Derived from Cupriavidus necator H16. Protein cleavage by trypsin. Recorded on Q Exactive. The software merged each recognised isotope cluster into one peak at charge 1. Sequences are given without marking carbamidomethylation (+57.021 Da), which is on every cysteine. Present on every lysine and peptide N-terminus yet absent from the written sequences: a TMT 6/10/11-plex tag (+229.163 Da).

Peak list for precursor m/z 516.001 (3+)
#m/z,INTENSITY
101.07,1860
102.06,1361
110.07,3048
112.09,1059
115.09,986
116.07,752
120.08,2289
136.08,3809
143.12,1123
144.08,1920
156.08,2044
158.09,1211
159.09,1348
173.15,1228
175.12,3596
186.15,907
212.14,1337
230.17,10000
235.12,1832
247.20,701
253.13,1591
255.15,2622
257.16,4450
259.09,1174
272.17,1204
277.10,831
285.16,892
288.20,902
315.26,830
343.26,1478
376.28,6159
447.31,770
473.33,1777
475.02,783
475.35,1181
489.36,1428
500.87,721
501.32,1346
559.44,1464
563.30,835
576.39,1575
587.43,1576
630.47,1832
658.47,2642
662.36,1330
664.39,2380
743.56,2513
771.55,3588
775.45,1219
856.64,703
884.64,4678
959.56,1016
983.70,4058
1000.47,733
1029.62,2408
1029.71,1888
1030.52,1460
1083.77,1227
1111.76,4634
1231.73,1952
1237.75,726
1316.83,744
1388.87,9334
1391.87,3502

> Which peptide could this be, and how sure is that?
KALLVQYPR (99%)

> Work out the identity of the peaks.
175.12 is y1; 272.17 is y2; 563.30 is y4; 662.36 is y5; 775.45 is y6; 959.56 is y8; 587.43 is b1; 658.47 is b2; 771.55 is b3; 884.64 is b4; 983.70 is b5; 1111.76 is b6; 158.09 is y1-NH3; 255.15 is y2-NH3; 559.44 is a1; 630.47 is a2; 743.56 is a3; 856.64 is a4; 1083.77 is a6; 101.07 is imm(Q); 112.09 is imm(R-NH3); 136.08 is imm(Y); 230.17 is intact tag

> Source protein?
DUF502 domain-containing protein (H16_A0452, Q0KEG9), residues 124 to 132.

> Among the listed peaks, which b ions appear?
b1, b2, b3, b4, b5 and b6.

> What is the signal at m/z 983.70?
For m/z 983.70, the assignment is b5: the first 5 residues (KALLV), charge 1+.